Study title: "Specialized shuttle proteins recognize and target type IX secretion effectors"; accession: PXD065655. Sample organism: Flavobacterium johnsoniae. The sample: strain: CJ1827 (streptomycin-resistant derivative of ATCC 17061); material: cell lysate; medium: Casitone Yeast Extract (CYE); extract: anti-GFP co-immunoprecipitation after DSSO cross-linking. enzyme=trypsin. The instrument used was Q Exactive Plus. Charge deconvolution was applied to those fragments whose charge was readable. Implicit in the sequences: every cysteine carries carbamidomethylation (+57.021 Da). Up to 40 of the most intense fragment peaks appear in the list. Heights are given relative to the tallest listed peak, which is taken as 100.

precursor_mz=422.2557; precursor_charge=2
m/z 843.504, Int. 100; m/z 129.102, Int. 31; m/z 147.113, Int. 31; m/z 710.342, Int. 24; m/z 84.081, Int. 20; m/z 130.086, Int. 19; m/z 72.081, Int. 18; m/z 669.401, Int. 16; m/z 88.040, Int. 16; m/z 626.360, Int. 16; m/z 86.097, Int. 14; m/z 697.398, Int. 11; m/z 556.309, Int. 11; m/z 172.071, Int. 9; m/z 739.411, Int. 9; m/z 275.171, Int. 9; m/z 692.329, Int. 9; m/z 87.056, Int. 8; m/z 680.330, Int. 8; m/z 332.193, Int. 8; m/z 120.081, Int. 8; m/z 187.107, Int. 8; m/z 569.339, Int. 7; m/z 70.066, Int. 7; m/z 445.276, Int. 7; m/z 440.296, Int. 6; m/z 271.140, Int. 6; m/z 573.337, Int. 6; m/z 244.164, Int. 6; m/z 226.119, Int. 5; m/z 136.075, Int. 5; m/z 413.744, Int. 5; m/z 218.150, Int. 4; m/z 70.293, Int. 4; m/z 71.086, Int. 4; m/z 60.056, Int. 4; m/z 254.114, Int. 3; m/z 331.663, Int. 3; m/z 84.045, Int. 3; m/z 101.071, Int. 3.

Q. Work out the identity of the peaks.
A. 84.045 [immonium E-H2O]; 84.081 [immonium K-NH3]; 86.097 [immonium L/I]; 129.102 [y(1)-H2O]; 130.086 [y(1)-NH3]; 147.113 [y(1)]; 218.150 [y(2)]; 275.171 [y(3)]; 413.744 [parent-NH3++]; 440.296 [b(4)]; 556.309 [y(6)-H2O]; 569.339 [b(5)]; 626.360 [b(6)]; 669.401 [a(7)]; 697.398 [b(7)]; 843.504 [parent]

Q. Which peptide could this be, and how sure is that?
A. RLGIEGAK [very high]

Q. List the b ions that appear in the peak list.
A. b4, b5, b6 and b7.

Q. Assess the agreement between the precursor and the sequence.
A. Calculated m/z: 422.2560; error: -0.7 ppm.

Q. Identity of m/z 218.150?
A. The signal at m/z 218.150 is annotated y(2): the last 2 residues (AK), charge 1+.